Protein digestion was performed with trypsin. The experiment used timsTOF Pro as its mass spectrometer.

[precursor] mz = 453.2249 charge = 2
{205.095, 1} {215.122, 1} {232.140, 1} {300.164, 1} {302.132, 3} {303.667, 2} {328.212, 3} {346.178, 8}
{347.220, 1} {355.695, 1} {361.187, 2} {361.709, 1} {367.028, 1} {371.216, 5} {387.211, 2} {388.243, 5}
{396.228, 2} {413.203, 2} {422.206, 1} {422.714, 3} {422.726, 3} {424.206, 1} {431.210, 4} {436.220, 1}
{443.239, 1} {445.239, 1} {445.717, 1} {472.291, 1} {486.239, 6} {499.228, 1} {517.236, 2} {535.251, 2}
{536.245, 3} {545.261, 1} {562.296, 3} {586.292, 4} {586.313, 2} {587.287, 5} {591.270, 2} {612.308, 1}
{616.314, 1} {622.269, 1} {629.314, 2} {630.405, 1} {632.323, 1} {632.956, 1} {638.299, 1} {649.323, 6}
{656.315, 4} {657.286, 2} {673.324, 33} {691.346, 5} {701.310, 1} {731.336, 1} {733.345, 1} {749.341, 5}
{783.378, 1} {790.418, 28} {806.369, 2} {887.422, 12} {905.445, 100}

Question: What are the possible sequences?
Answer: DVSTDGRR (confidence 95%)

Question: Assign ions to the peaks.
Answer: 302.13 b3 | 346.18 y6++ | 371.22 y3-NH3 | 388.24 y3 | 486.24 y4-NH3 | 586.31 y5-H2O | 587.29 y5-NH3 | 691.35 y6 | 731.34 b7 | 790.42 y7 | 905.45 prec

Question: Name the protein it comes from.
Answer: Poly(A) polymerase/tRNA-nucleotidyltransferase (CCNA_00413, A0A0H3C6S6), residues 101 to 108.

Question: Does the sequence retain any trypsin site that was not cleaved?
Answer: Count: 1. Location: after R7.

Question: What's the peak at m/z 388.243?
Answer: The ion y3 accounts for m/z 388.243: the last 3 residues (GRR), charge 1+.

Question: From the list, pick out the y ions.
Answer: y3, y6 and y7.